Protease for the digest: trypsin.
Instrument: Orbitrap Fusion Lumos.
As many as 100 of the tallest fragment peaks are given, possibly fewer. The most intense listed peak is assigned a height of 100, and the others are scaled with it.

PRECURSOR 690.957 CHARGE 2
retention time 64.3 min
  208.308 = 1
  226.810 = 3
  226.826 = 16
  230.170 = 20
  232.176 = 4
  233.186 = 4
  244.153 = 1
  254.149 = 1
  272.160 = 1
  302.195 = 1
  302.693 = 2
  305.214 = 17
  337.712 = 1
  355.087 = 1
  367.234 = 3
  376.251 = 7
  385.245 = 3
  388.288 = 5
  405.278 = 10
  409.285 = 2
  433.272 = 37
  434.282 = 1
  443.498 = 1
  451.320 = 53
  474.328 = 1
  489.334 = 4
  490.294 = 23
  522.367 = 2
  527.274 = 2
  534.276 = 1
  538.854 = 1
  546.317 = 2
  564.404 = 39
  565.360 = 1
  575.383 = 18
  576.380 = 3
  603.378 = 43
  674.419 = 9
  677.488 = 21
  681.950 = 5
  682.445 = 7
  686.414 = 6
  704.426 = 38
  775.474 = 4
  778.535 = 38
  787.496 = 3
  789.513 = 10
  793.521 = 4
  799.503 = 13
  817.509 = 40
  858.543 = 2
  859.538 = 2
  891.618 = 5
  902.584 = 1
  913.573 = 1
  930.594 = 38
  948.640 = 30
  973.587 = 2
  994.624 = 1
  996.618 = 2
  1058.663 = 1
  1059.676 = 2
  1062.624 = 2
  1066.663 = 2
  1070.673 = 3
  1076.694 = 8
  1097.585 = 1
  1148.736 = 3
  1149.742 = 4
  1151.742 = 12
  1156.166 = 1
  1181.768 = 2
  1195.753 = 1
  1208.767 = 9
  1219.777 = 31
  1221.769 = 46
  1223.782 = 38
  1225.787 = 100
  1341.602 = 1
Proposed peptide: [TMTpro]-QGITIIK[TMTpro], probability 0.95
Modifications: a TMTpro tag on the N-terminus and a TMTpro tag on K7
Calculated mass: 1379.8997 Da
Matched intensity: 56%
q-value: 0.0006
Residues whose order the peaks leave open: none
Matched peaks: 254.149: internal GIT-18 | 272.160: internal GIT | 305.214: intact tag | 385.245: internal GITI | 405.278: a1 | 433.272: b1 | 451.320: y1 | 490.294: b2 | 564.404: y2 | 575.383: a3 | 603.378: b3 | 677.488: y3 | 681.950: prec-18(2+) | 682.445: prec-17(2+) | 686.414: b4-18 | 704.426: b4 | 778.535: y4 | 789.513: a5 | 799.503: b5-18 | 817.509: b5 | 891.618: y5 | 913.573: b6-17 | 930.594: b6 | 948.640: y6